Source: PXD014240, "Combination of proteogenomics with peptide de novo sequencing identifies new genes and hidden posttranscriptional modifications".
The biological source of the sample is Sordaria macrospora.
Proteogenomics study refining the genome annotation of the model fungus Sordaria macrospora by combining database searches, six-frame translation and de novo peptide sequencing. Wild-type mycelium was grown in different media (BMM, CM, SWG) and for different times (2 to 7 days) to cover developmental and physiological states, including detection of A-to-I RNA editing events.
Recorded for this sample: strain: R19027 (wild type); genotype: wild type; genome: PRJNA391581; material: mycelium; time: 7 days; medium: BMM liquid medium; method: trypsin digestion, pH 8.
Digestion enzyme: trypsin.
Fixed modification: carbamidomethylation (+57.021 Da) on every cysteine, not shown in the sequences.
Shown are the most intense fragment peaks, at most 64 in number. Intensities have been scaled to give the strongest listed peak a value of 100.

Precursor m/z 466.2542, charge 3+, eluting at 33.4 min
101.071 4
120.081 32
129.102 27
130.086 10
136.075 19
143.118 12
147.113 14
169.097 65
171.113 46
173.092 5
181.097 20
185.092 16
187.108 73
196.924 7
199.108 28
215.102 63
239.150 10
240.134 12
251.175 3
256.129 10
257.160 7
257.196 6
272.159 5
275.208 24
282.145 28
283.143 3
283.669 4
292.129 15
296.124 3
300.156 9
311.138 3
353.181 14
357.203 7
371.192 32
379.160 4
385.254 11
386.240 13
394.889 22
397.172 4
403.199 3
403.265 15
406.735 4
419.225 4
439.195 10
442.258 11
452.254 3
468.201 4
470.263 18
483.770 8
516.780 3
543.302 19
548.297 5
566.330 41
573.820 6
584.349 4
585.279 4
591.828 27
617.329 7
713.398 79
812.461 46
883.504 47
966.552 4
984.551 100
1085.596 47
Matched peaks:
- 147.113: y1
- 275.208: y2
- 403.265: y3
- 566.330: y4
- 283.669: y4^2
- 713.398: y5
- 357.203: y5^2
- 812.461: y6
- 406.735: y6^2
- 883.504: y7
- 442.258: y7^2
- 984.551: y8
- 1085.596: y9
- 543.302: y9^2
- 591.828: y10^2
- 394.889: y10^3
- 215.102: b2
- 129.102: y1-18
- 130.086: y1-17
- 257.196: y2-18
- 385.254: y3-18
- 386.240: y3-17
- 483.770: y8-18^2
- 187.108: a2
- 143.118: int. AV-28
- 171.113: int. AV
- 173.092: int. TA
- 181.097: int. PT-18
- 199.108: int. PT
- 257.160: int. QK
- 272.159: int. TAV
- 282.145: int. PTT-18
- 283.143: int. FY-28
- 292.129: int. YQ
- 300.156: int. PTT
- 311.138: int. FY
- 371.192: int. PTTA
- 419.225: int. TAVF
- 439.195: int. FYQ
- 470.263: int. PTTAV
- 617.329: int. PTTAVF
- 101.071: imm Q
- 120.081: imm F
- 136.075: imm Y
Best candidate: VDPTTAVFYQKK
Assignment confidence: 99%
Alternative assignments: nothing close
Modifications: none
Precursor error: +0.7 ppm
Backbone bonds with an ion: 10 of 11
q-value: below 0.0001
Protein's organism: Sordaria macrospora
Specificity: one end was not made by the enzyme